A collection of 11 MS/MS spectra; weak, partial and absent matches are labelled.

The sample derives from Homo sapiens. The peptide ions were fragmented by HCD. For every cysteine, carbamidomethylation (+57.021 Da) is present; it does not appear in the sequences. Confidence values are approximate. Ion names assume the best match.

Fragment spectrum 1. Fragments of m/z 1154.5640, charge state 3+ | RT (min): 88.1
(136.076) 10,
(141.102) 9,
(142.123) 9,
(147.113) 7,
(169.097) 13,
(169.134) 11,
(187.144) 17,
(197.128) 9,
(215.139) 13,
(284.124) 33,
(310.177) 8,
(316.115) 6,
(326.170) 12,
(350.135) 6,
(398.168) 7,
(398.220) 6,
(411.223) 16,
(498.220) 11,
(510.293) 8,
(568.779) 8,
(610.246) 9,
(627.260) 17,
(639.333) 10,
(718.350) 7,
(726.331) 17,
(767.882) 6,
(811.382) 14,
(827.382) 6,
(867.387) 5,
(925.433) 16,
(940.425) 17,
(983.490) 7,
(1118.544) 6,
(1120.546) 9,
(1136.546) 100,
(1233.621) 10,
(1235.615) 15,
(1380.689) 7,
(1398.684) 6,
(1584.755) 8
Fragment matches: 147.113: y1, 310.177: y2, 411.223: y3, 510.293: y4, 639.333: y5, 811.382: y7, 940.425: y8, 1136.546: y10, 568.779: y10^2, 1235.615: y11, 1398.684: y12, 1584.755: y14, 215.139: b2, 1118.544: y10-H2O, 197.128: b2-H2O, 187.144: a2, 141.102: internal PA-CO, 169.097: internal PA, 284.124: internal PAD, 316.115: internal EGE, 326.170: internal PDI, 350.135: internal GEY, 398.168: internal PADGG, 398.220: internal FLH, 498.220: internal PVEGD, 627.260: internal PVEGDE, 136.076: immonium Y
Possible sequences:
#1 ITPADGGPDIFLHISDVEGEYVPVEGDEVTYK - strong, 90%
Species: Homo sapiens

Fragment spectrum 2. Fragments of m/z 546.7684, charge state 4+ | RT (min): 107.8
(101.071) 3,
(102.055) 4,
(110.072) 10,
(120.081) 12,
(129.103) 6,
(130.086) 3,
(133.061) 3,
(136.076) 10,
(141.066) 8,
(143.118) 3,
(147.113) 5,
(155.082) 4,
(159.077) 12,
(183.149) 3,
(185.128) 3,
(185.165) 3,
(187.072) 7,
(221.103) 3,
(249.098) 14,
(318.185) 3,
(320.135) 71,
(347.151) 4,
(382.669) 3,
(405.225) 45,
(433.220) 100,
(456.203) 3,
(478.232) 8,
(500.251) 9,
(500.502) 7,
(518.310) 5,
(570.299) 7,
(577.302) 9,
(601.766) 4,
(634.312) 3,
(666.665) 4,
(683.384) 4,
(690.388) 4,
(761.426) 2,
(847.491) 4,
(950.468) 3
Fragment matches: 147.113: y1, 570.299: y5, 683.384: y6, 634.312: y17^3, 666.665: y18^3, 500.251: y18^4, 187.072: b2, 129.103: y1-H2O, 130.086: y1-NH3, 159.077: a2, 101.071: immonium Q, 102.055: immonium E, 110.072: immonium H, 120.081: immonium F, 136.076: immonium Y, 500.502: y18^4+i
Possible sequences:
#1 GEPGTN[+0.9840]GQHAFYQLIHQGTK - moderate, 75%
#2 GEPGTNGQ[+0.9840]HAFYQLIHQGTK - very weak, 5%
#3 GEPGTNGQHAFYQ[+0.9840]LIHQGTK - very weak, 5%
These differ only in where the modification sits.
Species: Homo sapiens

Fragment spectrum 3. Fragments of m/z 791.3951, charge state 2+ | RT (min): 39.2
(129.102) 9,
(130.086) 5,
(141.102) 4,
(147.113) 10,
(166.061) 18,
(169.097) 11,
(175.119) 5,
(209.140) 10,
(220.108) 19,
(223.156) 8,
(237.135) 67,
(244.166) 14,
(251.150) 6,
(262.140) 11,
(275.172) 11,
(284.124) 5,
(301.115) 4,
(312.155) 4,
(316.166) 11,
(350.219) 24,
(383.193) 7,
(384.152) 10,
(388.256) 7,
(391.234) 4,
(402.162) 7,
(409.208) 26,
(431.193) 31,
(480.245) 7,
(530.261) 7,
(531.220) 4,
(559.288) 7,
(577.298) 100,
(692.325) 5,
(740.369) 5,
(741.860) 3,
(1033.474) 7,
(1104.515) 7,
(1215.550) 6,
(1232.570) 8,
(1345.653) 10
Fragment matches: 147.113: y1, 275.172: y3, 388.256: y4, 1033.474: y10, 1104.515: y11, 1232.570: y12, 1345.653: y13, 741.860: y14^2, 237.135: b2, 350.219: b3, 129.102: y1-H2O, 130.086: y1-NH3, 1215.550: y12-NH3, 209.140: a2, 301.115: internal GN[+0.9840]Q
Possible sequences:
#1 VHLQAGQCGN[+0.9840]QIGAK - very weak, 25%
#2 VHLQAGQCGNQ[+0.9840]IGAK - very weak, 25%
#3 VHLQAGQ[+0.9840]CGNQIGAK - very weak, 25%
#4 VHIQAGQ[+0.9840]CGNQIGAK - very weak, 25%

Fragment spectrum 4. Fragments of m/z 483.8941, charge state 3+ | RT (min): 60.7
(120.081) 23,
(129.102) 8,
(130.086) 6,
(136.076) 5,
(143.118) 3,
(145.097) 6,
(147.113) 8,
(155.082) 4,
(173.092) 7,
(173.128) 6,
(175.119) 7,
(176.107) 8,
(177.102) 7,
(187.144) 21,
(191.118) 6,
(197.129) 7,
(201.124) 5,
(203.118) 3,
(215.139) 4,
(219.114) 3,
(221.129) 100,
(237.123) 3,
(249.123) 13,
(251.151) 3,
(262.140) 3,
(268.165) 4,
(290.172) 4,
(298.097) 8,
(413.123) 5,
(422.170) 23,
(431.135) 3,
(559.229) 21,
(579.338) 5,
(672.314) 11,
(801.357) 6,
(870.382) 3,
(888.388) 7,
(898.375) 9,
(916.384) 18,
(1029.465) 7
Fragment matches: 147.113: y1, 262.140: y2, 422.170: y3, 559.229: y4, 672.314: y5, 801.357: y6, 888.388: y7, 249.123: b2, 129.102: y1-H2O, 130.086: y1-NH3, 870.382: y7-H2O, 221.129: a2, 173.128: internal LS-CO, 191.118: internal FA-CO, 201.124: internal LS, 219.114: internal FA, 251.151: internal LH, 298.097: internal HC, 413.123: internal HCD, 120.081: immonium F
Possible sequences:
#1 TFAQ[+0.9840]LSELHCDK - very strong, 98%

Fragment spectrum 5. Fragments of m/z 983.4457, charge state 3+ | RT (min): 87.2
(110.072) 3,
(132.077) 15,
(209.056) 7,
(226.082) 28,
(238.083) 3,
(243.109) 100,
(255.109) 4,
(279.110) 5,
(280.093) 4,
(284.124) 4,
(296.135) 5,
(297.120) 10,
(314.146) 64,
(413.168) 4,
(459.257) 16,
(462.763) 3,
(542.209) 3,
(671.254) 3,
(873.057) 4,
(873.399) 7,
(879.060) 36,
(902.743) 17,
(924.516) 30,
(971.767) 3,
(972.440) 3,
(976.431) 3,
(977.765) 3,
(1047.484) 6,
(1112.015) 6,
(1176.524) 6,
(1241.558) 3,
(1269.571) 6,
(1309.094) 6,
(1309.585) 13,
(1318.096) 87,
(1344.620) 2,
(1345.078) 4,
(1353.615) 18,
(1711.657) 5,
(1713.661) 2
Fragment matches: 459.257: y4, 924.516: y9, 462.763: y9^2, 1047.484: y19^2, 1112.015: y20^2, 1176.524: y21^2, 1269.571: y23^2, 1318.096: y24^2, 879.060: y24^3, 1353.615: y25^2, 902.743: y25^3, 243.109: b2, 314.146: b3, 1309.094: y24-H2O^2, 1309.585: y24-NH3^2, 1344.620: y25-H2O^2, 1345.078: y25-NH3^2, 226.082: b2-NH3, 296.135: b3-H2O, 297.120: b3-NH3, 977.765: precursor-NH3^3, 284.124: internal PGE, 413.168: internal PGEE, 542.209: internal PGEEE, 671.254: internal PGEEEE, 110.072: immonium H
Possible sequences:
#1 NQAPGEEEEEEEEATNTHPPASLPSQK - strong, 90%
Species: Homo sapiens

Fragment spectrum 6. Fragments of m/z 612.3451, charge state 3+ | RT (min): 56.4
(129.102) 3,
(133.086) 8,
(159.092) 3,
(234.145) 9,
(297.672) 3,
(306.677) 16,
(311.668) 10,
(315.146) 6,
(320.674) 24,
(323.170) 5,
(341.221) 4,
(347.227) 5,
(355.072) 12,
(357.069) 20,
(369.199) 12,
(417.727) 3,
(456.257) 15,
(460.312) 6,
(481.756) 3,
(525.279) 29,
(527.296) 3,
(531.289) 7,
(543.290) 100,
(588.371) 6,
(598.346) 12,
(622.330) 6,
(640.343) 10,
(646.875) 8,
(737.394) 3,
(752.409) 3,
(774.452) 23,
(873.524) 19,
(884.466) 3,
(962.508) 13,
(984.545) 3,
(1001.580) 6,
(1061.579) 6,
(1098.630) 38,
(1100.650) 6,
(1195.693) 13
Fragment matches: 234.145: y2, 347.227: y3, 460.312: y4, 588.371: y5, 774.452: y6, 873.524: y7, 1001.580: y8, 1098.630: y9, 1195.693: y10, 598.346: y10^2, 646.875: y11^2, 456.257: b4, 543.290: b5, 640.343: b6, 320.674: b6^2, 737.394: b7, 369.199: b7^2, 417.727: b8^2, 962.508: b9, 481.756: b9^2, 1061.579: b10, 531.289: b10^2, 129.102: y1-H2O, 984.545: y8-NH3, 525.279: b5-H2O, 622.330: b6-H2O, 311.668: b6-H2O^2, 315.146: internal WQ, 323.170: internal PPQ, 527.296: internal VWQL, 752.409: internal PQVWQL, 159.092: immonium W
Possible sequences:
#1 RLADSPPPQVWQLISK - very strong, 99%
Species: Homo sapiens

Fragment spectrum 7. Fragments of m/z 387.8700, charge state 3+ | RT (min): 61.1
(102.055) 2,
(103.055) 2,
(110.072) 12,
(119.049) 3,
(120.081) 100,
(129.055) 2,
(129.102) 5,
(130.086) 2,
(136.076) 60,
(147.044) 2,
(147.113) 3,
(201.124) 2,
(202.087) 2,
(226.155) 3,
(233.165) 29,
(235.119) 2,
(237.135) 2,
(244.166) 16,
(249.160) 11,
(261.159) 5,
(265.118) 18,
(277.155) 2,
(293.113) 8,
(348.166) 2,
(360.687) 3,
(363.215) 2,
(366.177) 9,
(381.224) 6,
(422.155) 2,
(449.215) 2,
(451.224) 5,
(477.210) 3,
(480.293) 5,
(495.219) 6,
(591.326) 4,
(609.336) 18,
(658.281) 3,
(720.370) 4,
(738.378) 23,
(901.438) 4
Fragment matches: 147.113: y1, 244.166: y2, 381.224: y3, 480.293: y4, 609.336: y5, 738.378: y6, 901.438: y7, 451.224: y7^2, 261.159: b2, 129.102: y1-H2O, 130.086: y1-NH3, 226.155: y2-H2O, 363.215: y3-H2O, 591.326: y5-H2O, 720.370: y6-H2O, 360.687: y6-H2O^2, 233.165: a2, 235.119: internal HP, 237.135: internal VH, 249.160: internal LY-CO, 265.118: internal YE-CO, 277.155: internal LY, 293.113: internal YE, 348.166: internal EVH-H2O, 366.177: internal EVH, 422.155: internal YEE, 495.219: internal EEVH, 102.055: immonium E, 110.072: immonium H, 120.081: immonium F, 136.076: immonium Y
Possible sequences:
#1 FLYEEVHPK - very strong, 99%
Species: Homo sapiens

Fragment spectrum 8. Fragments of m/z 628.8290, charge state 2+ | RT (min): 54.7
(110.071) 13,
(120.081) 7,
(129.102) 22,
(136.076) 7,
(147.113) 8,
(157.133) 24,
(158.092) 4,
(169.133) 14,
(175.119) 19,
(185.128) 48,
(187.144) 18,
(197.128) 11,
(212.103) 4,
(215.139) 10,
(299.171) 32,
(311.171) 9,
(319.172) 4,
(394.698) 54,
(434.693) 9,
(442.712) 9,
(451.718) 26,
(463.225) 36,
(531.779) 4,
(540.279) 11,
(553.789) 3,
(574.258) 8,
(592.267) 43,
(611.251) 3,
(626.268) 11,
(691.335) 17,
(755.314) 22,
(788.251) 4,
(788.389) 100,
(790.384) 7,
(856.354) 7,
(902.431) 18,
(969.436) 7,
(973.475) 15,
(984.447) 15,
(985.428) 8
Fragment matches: 175.119: y1, 319.172: y3, 463.225: y5, 592.267: y6, 691.335: y7, 788.389: y8, 394.698: y8^2, 902.431: y9, 451.718: y9^2, 973.475: y10, 158.092: y1-NH3, 574.258: y6-H2O, 442.712: y9-H2O^2, 157.133: internal IA-CO, 169.133: internal PV-CO, 185.128: internal IA, 197.128: internal PV, 212.103: internal NP, 299.171: internal IAN, 311.171: internal NPV
Possible sequences:
#1 [+42.0106]-KIANPVEGSSGR - strong, 90%
Species: Homo sapiens

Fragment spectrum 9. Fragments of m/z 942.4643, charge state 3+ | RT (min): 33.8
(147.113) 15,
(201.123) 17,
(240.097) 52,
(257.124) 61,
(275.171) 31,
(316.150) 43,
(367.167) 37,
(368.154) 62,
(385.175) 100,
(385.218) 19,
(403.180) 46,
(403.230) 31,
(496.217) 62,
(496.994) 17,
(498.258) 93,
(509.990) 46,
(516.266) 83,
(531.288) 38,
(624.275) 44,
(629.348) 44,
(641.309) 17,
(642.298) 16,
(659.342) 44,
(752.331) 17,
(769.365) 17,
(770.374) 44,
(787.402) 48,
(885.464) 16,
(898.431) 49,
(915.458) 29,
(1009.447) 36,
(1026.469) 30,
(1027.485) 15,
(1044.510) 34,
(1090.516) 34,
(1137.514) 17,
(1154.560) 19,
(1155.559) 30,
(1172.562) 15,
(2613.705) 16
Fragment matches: 257.124: y2-H2O, 1026.469: y8-NH3
Possible sequences:
#1 LQ[+0.9840]QLHLQHRHPHQQQQQQQQQQ - very weak, 15%
#2 LQQLHLQHRHPHQQQQQQQQQQ as its M+1 isotope - very weak, 10%
#3 LQQLHLQHRHPHQ[+0.9840]QQQQQQQQQ - very weak, 5%
#4 LQQLHLQHRHPHQQ[+0.9840]QQQQQQQQ - very weak, 5%
#5 anything else - moderate, 65%

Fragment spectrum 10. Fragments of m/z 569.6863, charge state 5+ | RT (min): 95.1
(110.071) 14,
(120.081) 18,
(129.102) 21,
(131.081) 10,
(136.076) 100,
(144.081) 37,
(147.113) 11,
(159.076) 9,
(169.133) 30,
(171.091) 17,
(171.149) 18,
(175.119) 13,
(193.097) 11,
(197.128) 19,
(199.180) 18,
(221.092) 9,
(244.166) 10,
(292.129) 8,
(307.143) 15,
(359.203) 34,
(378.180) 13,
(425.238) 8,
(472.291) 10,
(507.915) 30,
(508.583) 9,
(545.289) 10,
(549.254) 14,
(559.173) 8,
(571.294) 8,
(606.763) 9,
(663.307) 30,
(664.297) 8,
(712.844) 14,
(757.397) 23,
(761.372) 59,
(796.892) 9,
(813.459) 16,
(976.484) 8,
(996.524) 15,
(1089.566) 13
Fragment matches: 147.113: y1, 307.143: y2, 378.180: y3, 549.254: y9^2, 606.763: y10^2, 663.307: y11^2, 712.844: y12^2, 761.372: y13^2, 507.915: y13^3, 796.892: y14^2, 1089.566: b11, 545.289: b11^2, 129.102: y1-H2O, 199.180: a2, 131.081: internal SA-CO, 159.076: internal SA, 169.133: internal PV-CO, 193.097: internal GY-CO, 197.128: internal PV, 221.092: internal GY, 292.129: internal AGY, 425.238: internal PVLD, 110.071: immonium H, 136.076: immonium Y
Possible sequences:
#1 ILN[+0.9840]HPGQISAGYAPVLDCHTAHIACK - weak, 60%
#2 ILNHPGQ[+0.9840]ISAGYAPVLDCHTAHIACK - very weak, 30%
These differ only in where the modification sits.
Species: Homo sapiens

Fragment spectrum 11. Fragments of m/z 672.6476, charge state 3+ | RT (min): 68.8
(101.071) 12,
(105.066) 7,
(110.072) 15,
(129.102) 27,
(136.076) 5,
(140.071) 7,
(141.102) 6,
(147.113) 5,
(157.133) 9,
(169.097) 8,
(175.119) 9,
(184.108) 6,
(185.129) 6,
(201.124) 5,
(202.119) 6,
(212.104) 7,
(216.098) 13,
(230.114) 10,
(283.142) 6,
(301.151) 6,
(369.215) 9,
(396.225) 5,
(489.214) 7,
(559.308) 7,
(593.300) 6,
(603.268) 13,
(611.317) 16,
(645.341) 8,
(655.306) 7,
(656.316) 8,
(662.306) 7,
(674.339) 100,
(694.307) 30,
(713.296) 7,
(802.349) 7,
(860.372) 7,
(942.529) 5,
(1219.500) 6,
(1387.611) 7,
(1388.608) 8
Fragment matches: 489.214: y4, 860.372: y7, 1387.611: y13, 694.307: y13^2, 230.114: b2, 301.151: b3, 201.124: y2-CH4SO, 662.306: y13-CH4SO^2, 212.104: b2-H2O, 283.142: b3-H2O, 396.225: b4-H2O, 611.317: b6-H2O, 101.071: a1, 202.119: a2, 216.098: internal ASG, 110.072: immonium H, 1388.608: y13+i
Possible sequences:
#1 QTAISQPASGNTFSHHSM[+15.9949]V - strong, 90%
Species: Homo sapiens